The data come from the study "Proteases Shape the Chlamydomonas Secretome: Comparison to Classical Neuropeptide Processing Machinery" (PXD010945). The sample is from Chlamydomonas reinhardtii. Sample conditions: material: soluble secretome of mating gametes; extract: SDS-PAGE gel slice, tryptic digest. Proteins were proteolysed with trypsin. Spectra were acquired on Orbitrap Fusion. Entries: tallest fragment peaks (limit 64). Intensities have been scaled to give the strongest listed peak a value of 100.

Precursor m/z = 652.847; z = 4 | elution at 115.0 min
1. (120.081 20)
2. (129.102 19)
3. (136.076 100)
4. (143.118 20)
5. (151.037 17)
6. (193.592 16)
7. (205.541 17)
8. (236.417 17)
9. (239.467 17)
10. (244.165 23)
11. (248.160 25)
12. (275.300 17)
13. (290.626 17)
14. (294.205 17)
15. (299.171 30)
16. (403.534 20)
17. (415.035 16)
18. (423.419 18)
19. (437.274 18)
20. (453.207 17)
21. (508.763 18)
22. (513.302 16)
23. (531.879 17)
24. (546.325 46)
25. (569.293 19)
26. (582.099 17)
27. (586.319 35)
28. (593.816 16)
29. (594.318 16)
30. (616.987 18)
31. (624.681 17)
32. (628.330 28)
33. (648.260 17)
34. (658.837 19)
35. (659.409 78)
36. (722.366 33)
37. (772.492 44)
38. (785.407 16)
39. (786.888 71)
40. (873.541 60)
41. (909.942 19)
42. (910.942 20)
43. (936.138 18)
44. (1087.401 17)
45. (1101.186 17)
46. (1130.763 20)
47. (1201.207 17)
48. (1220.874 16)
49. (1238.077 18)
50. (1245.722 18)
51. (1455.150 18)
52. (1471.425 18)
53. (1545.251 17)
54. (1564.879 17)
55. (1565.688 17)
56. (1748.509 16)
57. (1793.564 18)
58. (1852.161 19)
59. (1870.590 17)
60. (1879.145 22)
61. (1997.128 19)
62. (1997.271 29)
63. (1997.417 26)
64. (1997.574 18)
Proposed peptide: AKKEEPWFGIEQEYTLLNAITK
ID confidence: very likely
Alternative assignments: -
Molecular formula: C121H186N28O36 | Calculated mass: 2607.3585 Da | Share of listed intensity explained: 44% | Backbone bonds with an ion: 10 of 21 | Precursor neutral mass: 2607.359 Da | Residues the ladder does not order: A1-E5, P6-F8, G9-I10, E11-Q12, N18-I20, T21-K22
Labelled peaks: 248.160 [y(2)] | 546.325 [y(5)] | 659.409 [y(6)] | 772.492 [y(7)] | 873.541 [y(8)] | 437.274 [y(8)^2] | 586.319 [b(5)] | 508.763 [b(8)^2] | 593.816 [b(10)^2] | 722.366 [b(12)^2] | 786.888 [b(13)^2] | 129.102 [y(1)-H2O] | 569.293 [b(5)-NH3] | 909.942 [b(15)-H2O^2] | 299.171 [int. LNA] | 120.081 [imm(F)] | 136.076 [imm(Y)] | 594.318 [b(10)^2 M+1]